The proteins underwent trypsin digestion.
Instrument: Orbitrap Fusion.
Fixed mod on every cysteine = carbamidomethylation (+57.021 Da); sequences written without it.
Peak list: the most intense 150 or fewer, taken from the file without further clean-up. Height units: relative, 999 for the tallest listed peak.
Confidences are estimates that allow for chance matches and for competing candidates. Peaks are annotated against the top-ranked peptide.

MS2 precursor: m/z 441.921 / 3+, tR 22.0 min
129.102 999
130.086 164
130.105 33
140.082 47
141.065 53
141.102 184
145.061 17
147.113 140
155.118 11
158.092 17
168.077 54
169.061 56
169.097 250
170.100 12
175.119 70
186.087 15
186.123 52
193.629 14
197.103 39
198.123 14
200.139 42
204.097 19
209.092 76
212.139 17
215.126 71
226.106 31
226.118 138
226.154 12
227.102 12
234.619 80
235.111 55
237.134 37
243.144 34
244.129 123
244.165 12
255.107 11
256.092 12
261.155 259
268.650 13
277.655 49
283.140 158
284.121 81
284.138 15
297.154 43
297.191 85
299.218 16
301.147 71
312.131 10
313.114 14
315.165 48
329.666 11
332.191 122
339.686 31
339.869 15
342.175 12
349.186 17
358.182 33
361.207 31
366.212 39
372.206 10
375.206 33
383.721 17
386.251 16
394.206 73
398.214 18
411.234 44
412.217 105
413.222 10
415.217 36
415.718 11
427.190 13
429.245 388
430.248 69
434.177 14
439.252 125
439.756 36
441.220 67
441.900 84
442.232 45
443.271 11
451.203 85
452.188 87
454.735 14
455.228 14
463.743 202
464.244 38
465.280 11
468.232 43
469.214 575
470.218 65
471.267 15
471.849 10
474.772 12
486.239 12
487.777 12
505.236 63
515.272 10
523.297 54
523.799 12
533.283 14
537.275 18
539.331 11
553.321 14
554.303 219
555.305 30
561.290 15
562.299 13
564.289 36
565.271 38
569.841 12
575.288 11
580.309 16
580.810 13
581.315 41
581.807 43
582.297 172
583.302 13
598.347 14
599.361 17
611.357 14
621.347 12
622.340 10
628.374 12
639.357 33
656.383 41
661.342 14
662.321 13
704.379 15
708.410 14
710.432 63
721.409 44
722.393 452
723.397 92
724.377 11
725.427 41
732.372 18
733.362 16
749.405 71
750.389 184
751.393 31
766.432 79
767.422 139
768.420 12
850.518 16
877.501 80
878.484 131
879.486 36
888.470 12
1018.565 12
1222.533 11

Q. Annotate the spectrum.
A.
147.113,y_1 +K
261.155,y_2 +N
332.191,y_3 +A
429.245,y_4 +P
215.126,y_4(2+)
628.374,y_6 +AK
725.427,y_7 +P
569.841,y_11(2+)
598.347,y_12(2+) +G
186.087,b_2 +QG
486.239,b_5 +SGR
129.102,y_1-H2O
130.086,y_1-NH3
243.144,y_2-H2O
244.129,y_2-NH3
315.165,y_3-NH3
411.234,y_4-H2O
412.217,y_4-NH3
168.077,b_2-H2O
169.061,b_2-NH3
255.107,b_3-H2O
256.092,b_3-NH3
312.131,b_4-H2O
313.114,b_4-NH3
468.232,b_5-H2O
469.214,b_5-NH3
234.619,b_5-H2O(2+)
235.111,b_5-NH3(2+)
581.315,b_6-H2O
582.297,b_6-NH3
339.686,b_7-H2O(2+)
749.405,b_8-H2O
750.389,b_8-NH3
375.206,b_8-H2O(2+)
877.501,b_9-H2O
878.484,b_9-NH3
439.252,b_9-H2O(2+)
487.777,b_10-H2O(2+)
523.297,b_11-H2O(2+)
158.092,a_2
141.102,internal PA-CO
145.061,internal GS
169.097,internal PA
200.139,internal AK
226.154,internal KP
283.140,internal PAN
297.191,internal PAK
358.182,internal GSGR
465.280,internal PAKPA
130.105,y_1-H2O iso1
170.100,internal PA iso1
413.222,y_4-NH3 iso1
430.248,y_4 iso1
439.756,b_9-H2O(2+) iso1
470.218,b_5-NH3 iso1
523.799,b_11-H2O(2+) iso1
583.302,b_6-NH3 iso1
751.393,b_8-NH3 iso1
879.486,b_9-NH3 iso1

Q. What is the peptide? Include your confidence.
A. QGSGRIPAKPANK, almost certain

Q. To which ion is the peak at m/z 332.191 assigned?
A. mz=332.191; ion=y_3; description=the last 3 residues (ANK), charge 1+